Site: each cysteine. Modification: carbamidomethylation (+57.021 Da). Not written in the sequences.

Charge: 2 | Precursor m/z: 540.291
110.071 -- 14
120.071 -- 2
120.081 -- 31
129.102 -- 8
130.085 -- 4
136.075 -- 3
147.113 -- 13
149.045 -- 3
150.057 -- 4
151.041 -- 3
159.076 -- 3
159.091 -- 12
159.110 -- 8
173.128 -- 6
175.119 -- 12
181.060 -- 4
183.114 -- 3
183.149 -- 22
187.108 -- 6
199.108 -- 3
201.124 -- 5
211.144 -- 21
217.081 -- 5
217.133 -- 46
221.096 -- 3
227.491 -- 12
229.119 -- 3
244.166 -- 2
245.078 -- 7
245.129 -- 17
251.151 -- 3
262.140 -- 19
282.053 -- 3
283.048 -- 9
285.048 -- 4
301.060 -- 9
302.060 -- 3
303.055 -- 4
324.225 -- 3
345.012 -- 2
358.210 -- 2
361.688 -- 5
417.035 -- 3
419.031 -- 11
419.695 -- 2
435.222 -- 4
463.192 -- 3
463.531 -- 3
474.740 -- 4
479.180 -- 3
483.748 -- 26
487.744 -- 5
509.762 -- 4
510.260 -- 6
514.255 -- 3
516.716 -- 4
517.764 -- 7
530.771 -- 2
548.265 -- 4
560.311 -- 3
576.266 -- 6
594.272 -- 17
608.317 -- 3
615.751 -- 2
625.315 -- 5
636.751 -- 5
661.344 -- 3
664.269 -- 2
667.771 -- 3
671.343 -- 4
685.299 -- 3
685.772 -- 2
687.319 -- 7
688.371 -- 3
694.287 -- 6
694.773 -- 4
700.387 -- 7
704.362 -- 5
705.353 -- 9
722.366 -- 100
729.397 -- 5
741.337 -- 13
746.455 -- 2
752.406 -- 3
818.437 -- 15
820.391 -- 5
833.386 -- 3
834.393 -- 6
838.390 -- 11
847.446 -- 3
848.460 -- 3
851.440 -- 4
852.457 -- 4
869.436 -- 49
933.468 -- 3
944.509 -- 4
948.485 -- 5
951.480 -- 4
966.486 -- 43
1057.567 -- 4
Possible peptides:
1) LPFPIIDDK + a sodium ion in place of a proton (+21.982 Da) (site open) (90%)
Precursor neutral mass: 1078.567 Da
Assigned peaks: 147.113 is y1 | 262.140 is y2 | 625.315 is y5 | 722.366 is y6 | 361.688 is y6(2+) | 869.436 is y7 | 435.222 is y7(2+) | 966.486 is y8 | 483.748 is y8(2+) | 211.144 is b2 | 358.210 is b3 | 818.437 is b7 | 933.468 is b8 | 129.102 is y1-18 | 130.085 is y1-17 | 704.362 is y6-18 | 948.485 is y8-18 | 474.740 is y8-18(2+) | 183.149 is a2 | 217.133 is internal PF-28 | 245.129 is internal PF | 324.225 is internal PII | 576.266 is internal PIID(na)D | 705.353 is internal PFPIID(na) | 120.081 is Imm-F

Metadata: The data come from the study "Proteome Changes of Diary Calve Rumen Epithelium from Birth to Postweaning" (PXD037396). Source species: Bos taurus. The study follows how the rumen epithelium of dairy calves changes in protein make-up from birth to after weaning. Male Holstein calves were sampled at day 0, 30, 60 and 90 of age, five per age. Their rumen epithelium was profiled by label-free shotgun proteomics. Sample conditions: strain: Holstein; material: rumen epithelium. Digestion of the proteins employed trypsin. The mass spectrometer used was Q Exactive HF, with HCD as the fragmentation method.